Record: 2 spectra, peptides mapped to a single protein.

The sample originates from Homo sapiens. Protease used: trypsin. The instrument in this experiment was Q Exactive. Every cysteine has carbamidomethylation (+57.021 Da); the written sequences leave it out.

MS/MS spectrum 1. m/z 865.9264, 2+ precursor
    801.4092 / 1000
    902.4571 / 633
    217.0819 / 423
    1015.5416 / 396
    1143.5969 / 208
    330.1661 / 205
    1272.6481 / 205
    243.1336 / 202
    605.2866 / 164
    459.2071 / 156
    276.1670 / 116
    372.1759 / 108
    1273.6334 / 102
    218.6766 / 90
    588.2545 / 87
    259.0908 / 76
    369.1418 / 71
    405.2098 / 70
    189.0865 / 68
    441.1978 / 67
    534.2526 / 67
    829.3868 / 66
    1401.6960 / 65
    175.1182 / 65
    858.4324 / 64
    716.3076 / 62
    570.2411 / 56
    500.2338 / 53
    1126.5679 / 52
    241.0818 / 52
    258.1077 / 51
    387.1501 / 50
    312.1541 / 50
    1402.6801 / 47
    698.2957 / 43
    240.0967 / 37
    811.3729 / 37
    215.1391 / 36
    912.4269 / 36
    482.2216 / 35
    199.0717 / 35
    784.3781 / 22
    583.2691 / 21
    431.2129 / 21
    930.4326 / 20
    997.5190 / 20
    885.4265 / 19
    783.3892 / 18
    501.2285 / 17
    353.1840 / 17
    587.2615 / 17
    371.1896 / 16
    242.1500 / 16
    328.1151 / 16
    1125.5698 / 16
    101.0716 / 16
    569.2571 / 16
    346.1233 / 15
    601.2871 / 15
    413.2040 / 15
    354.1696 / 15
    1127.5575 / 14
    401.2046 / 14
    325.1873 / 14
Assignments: 175.1182: y(1) +R, 276.1670: y(2) +T, 405.2098: y(3) +E, 534.2526: y(4) +E, 605.2866: y(5) +A, 801.4092: y(7) +PV, 401.2046: y(7)(2+), 902.4571: y(8) +T, 1015.5416: y(9) +L, 1143.5969: y(10) +Q, 1272.6481: y(11) +E, 1401.6960: y(12) +E, 217.0819: b(2) +SE, 330.1661: b(3) +L, 459.2071: b(4) +E, 588.2545: b(5) +E, 716.3076: b(6) +Q, 829.3868: b(7) +L, 930.4326: b(8) +T, 1126.5679: b(10) +PV, 783.3892: y(7)-H2O, 784.3781: y(7)-NH3, 885.4265: y(8)-NH3, 997.5190: y(9)-H2O, 199.0717: b(2)-H2O, 312.1541: b(3)-H2O, 441.1978: b(4)-H2O, 570.2411: b(5)-H2O, 698.2957: b(6)-H2O, 811.3729: b(7)-H2O, 912.4269: b(8)-H2O, 189.0865: a(2), 431.2129: a(4), 215.1391: internal LT, 240.0967: internal EQ-H2O, 241.0818: internal EE-H2O, 242.1500: internal QL, 243.1336: internal EL, 258.1077: internal EQ, 259.0908: internal EE, 353.1840: internal EQL-H2O, 369.1418: internal EEQ-H2O, 371.1896: internal EQL, 372.1759: internal ELE, 387.1501: internal EEQ, 500.2338: internal LEEQ, 101.0716: Q immonium
Hits: {"SELEEQLTPVAEETR": 0.99}

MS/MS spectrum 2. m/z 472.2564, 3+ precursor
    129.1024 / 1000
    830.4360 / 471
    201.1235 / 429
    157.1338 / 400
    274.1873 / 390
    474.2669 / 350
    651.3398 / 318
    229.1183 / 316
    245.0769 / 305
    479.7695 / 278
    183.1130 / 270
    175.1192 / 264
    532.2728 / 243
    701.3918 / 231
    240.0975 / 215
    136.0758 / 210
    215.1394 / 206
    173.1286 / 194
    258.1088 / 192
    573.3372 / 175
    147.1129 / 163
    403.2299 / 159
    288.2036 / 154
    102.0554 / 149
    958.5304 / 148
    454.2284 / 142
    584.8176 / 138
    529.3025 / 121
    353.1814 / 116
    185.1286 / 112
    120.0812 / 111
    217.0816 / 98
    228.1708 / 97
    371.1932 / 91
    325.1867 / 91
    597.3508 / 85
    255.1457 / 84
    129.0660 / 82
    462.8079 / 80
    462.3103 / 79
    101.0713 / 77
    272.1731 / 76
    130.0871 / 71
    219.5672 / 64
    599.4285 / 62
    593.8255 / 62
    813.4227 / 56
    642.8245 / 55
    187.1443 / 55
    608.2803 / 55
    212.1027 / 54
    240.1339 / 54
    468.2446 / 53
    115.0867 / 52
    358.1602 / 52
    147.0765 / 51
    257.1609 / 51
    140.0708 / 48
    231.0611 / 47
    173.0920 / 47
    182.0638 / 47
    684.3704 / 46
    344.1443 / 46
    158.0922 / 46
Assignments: 175.1192: y(1) +R, 274.1873: y(2) +V, 403.2299: y(3) +E, 474.2669: y(4) +A, 573.3372: y(5) +V, 701.3918: y(6) +Q, 830.4360: y(7) +E, 958.5304: y(8) +K, 479.7695: y(8)(2+), 529.3025: y(9)(2+) +V, 593.8255: y(10)(2+) +E, 651.3398: y(11)(2+) +D, 229.1183: b(2) +LD, 358.1602: b(3) +E, 158.0922: y(1)-NH3, 257.1609: y(2)-NH3, 684.3704: y(6)-NH3, 584.8176: y(10)-H2O(2+), 642.8245: y(11)-NH3(2+), 201.1235: a(2), 217.0816: internal DE-CO, 228.1708: internal VK, 240.0975: internal EQ-H2O, 245.0769: internal DE, 258.1088: internal EQ, 344.1443: internal DEV, 101.0713: Q immonium, 102.0554: E immonium
Hits: {"LDEVKEQVAEVR": 0.99}

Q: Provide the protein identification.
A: Apolipoprotein E (APOE, P02649).

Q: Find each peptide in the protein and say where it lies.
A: SELEEQLTPVAEETR (94-108), LDEVKEQVAEVR (247-258).

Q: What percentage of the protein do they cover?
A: 27 of the 317 residues, or 9%.